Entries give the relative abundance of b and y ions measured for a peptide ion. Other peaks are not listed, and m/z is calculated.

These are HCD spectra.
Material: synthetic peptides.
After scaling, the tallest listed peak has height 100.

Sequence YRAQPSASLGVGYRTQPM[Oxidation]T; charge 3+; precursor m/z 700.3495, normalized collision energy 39
120.066 27 y1
267.101 20 y2
320.172 19 b2
352.180 11 b6++
364.154 92 y3
387.698 14 b7++
391.209 24 b3
431.214 14 b8++
516.267 9 b10++
519.267 100 b4
594.312 9 b12++
703.352 20 b6
753.894 20 b14++
774.389 32 b7
804.418 23 b15++
861.421 64 b8
868.447 34 b16++
1031.527 63 b10
1125.536 13 y10

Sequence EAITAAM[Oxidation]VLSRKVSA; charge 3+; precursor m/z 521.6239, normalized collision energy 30
177.087 4 y2
201.087 18 b2
314.171 3 b3
486.256 4 b5
503.789 10 y9++
539.308 52 y10++
574.826 68 y11++
625.350 100 y12++
647.383 6 y6
681.892 20 y13++
717.411 3 y14++
760.468 10 y7
859.536 7 y8
1006.571 2 y9

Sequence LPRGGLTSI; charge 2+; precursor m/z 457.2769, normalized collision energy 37
132.102 100 y1
211.144 2 b2
219.134 71 y2
367.245 11 b3
424.267 2 b4
481.288 35 b5
547.309 3 y6
594.372 45 b6
695.420 32 b7
703.410 5 y7
782.452 25 b8
800.462 29 y8

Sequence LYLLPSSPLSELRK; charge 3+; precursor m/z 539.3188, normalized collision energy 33
147.113 1 y1
208.653 1 y3++
277.155 52 b2
303.214 1 y2
316.690 1 y5++
373.232 1 y6++
390.239 17 b3
416.298 4 y3
421.758 10 y7++
465.274 13 y8++
503.323 1 b4
508.790 5 y9++
545.341 2 y4
557.317 100 y10++
613.859 18 y11++
632.373 9 y5
670.401 3 y12++
745.457 3 y6
751.932 1 y13++
774.440 1 b7
842.509 19 y7
929.541 7 y8
1016.573 9 y9
1113.626 14 y10
1226.710 1 y11

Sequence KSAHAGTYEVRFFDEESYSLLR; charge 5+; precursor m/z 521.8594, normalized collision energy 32
175.119 38 y1
212.619 2 b4++
244.663 3 y4++
248.137 2 b5++
276.648 2 b6++
288.203 29 y2
326.195 5 y5++
327.172 4 b7++
400.876 2 b11+++
401.287 29 y3
408.704 3 b8++
424.230 7 b4
449.898 2 b12+++
473.225 6 b9++
488.319 100 y4
495.267 6 b5
498.921 2 b13+++
537.263 19 b14+++
552.289 2 b6
580.278 9 b15+++
600.810 4 b11++
651.382 27 y5
653.337 6 b7
674.344 8 b12++
738.414 15 y6
747.878 6 b13++
797.385 5 y20+++
805.392 37 b14++
869.913 30 b15++
934.434 14 b16++
977.950 3 b17++

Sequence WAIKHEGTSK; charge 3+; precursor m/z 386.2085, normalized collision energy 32
147.113 59 y1
234.145 40 y2
258.124 11 b2
329.661 37 y6++
335.193 10 y3
371.208 18 b3
392.214 45 y4
393.709 29 y7++
450.251 10 y8++
485.769 26 y9++
521.257 46 y5
658.315 100 y6
786.410 34 y7

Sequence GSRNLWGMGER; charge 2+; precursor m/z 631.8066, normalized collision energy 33
145.061 3 b2
175.119 100 y1
301.162 28 b3
361.183 18 y3
415.205 15 b4
492.223 11 y4
528.289 11 b5
549.245 58 y5
603.296 5 y10++
714.368 18 b6
735.324 53 y6
771.390 19 b7
848.408 26 y7
902.430 19 b8
959.452 9 b9
962.451 47 y8
1088.494 40 b10

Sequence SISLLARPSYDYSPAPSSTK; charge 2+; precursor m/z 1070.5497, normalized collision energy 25
248.160 12 y2
335.193 10 y3
519.277 100 y5
687.367 60 y7
741.462 31 b7
774.399 17 y8
775.896 10 b14++
937.463 57 y9
970.492 15 y18++
1203.637 62 b11
1366.700 16 b12
1399.638 15 y13
1453.732 45 b13
1621.822 57 b15

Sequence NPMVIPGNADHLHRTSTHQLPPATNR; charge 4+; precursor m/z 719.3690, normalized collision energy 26
175.119 4 y1
212.103 9 b2
328.180 12 y6++
343.143 10 b3
442.212 13 b4
555.296 6 b5
558.299 3 y5
622.666 4 y16+++
652.349 2 b6
655.352 24 y6
684.688 2 y18+++
703.013 3 b19+++
740.708 2 b20+++
741.709 3 y20+++
774.060 100 y21+++
808.424 3 y14++
811.755 40 y22+++
844.777 14 y23+++
888.458 5 y24+++
896.495 2 y8
921.457 1 b17++
933.496 5 y16++
1026.528 3 y18++
1054.016 2 b19++
1112.060 2 y20++
1160.586 8 y21++

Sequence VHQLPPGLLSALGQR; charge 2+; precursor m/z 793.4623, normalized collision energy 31
175.119 2 y1
237.135 45 b2
360.199 1 y3
365.193 62 b3
478.277 34 b4
506.301 1 y10++
554.827 16 y11++
575.330 1 b5
631.352 1 y6
743.928 5 y14++
744.436 7 y7
1011.595 10 y10
1108.647 100 y11
1221.731 16 y12
1349.790 15 y13